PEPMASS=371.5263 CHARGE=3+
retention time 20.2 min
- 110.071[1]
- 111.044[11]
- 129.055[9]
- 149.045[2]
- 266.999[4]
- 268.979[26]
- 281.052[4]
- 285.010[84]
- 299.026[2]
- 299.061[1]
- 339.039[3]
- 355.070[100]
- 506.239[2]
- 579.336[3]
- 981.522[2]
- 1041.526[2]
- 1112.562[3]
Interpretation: AERIHAERM
Confidence: high
Mods: none; Theoretical neutral mass: 1111.5557 Da; Error: +1.3 ppm; Matched intensity: 3%; Cleavages seen: 2 of 8; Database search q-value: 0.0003; Residues the ladder does not order: E2-H5, A6-M9
Explained peaks: 1112.56 precursor | 506.24 y4 | 1041.53 y8 | 110.07 immonium H

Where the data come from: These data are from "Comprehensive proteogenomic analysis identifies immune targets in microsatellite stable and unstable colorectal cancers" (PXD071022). The sample is from Homo sapiens. The sample: material: primary tumor tissue (large intestine); clinical group: colorectal adenocarcinoma; extract: HLA class I peptides (W6/32 immunoprecipitation). A protease was not used on the sample before the peptides were measured. Instrument: Orbitrap Ascend.